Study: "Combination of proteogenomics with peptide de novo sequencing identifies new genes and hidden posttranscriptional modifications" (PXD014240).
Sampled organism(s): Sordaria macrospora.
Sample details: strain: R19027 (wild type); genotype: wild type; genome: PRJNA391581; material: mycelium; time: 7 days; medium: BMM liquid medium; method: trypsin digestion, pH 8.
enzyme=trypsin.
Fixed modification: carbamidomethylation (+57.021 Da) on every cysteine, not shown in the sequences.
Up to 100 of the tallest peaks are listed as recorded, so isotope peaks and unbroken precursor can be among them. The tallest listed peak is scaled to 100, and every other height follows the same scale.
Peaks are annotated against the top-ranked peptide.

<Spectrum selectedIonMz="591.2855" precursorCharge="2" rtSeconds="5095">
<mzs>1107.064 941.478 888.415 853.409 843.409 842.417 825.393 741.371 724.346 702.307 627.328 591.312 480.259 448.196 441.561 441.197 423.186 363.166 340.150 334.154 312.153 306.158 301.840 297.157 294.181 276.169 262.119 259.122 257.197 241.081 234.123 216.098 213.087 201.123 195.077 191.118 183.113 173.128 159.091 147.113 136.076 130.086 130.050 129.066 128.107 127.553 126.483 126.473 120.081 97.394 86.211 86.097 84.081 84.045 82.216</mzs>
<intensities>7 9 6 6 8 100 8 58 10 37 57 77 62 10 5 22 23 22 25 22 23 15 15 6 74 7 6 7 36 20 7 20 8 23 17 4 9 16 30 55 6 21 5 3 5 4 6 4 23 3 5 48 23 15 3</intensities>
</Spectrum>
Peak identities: 147.113 y1, 294.181 y2, 480.259 y3, 627.328 y4, 741.371 y5, 842.417 y6, 941.478 y7, 241.081 b2, 340.150 b3, 441.197 b4, 702.307 b6, 130.086 y1-NH3, 276.169 y2-H2O, 724.346 y5-NH3, 825.393 y6-NH3, 423.186 b4-H2O, 84.045 a1, 213.087 a2, 312.153 a3, 173.128 internal VT-CO, 183.113 internal VT-H2O, 201.123 internal VT, 216.098 internal TN, 234.123 internal NF-CO, 262.119 internal NF, 306.158 internal FW-CO, 334.154 internal FW, 363.166 internal TNF, 448.196 internal NFW, 84.081 immonium K-NH3, 120.081 immonium F, 159.091 immonium W
Match: [-17.0265]-QEVTNFWFK
Estimated probability: 99%
Modifications: cyclisation to pyroglutamate on the N-terminus | Chemical formula: C58H76N12O15 | Mass error: +1.0 ppm | Explained intensity: 75% | Bonds covered: 7 of 8 | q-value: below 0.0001 | Order taken from the database: Q1-E2